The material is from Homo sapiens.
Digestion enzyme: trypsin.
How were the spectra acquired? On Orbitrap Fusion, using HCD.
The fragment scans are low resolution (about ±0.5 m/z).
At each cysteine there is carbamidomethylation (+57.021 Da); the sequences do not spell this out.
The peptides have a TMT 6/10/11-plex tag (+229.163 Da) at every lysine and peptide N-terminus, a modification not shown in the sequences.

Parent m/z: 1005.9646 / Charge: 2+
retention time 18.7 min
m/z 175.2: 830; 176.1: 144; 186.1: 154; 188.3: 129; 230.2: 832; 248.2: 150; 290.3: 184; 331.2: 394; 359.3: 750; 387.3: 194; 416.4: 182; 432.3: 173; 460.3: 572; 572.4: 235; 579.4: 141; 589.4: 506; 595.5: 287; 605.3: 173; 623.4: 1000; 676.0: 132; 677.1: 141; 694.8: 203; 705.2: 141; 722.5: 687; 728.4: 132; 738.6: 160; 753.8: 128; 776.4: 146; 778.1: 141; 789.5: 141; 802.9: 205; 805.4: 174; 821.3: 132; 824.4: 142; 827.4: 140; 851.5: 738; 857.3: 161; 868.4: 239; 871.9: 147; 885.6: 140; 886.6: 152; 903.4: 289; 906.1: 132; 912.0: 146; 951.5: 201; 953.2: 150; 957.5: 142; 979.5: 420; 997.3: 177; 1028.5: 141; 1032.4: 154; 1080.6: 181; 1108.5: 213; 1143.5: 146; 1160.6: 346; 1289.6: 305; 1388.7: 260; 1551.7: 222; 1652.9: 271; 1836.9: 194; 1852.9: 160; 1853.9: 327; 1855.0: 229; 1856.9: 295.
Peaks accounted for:
ion	m/z
y1 +R	175.2
y2 +D	290.3
y5 +NAN	589.4
y8 +QGE	903.4
y9 +E	1032.4
y10 +Q	1160.6
y11 +E	1289.6
y12 +V	1388.7
y13 +Y	1551.7
y13++	776.4
y14 +T	1652.9
b1 +E	359.3
b2 +T	460.3
b3 +Y	623.4
b4 +V	722.5
b5 +E	851.5
b6 +Q	979.5
b7 +E	1108.5
b14	1836.9
y3-NH3	387.3
y10-NH3	1143.5
b3-H2O	605.3
a1	331.2
a2	432.3
a3	595.5
a6	951.5
a7	1080.6
prec-H2O++	997.3
Best candidate: ETYVEQEQGENANDR
Match confidence: 99%
Could also be: nothing close
Modifications: only the fixed ones
Formula: C79[13C]4H128N23[15N]O34
Mass error: +0.9 ppm
Explained intensity: 60%
Protein match: Exosome complex exonuclease RRP44 (DIS3, Q9Y2L1)
Protein positions: 130-144
Protein's organism: Homo sapiens
Residues whose order the peaks leave open: Q8-E10, N11-N13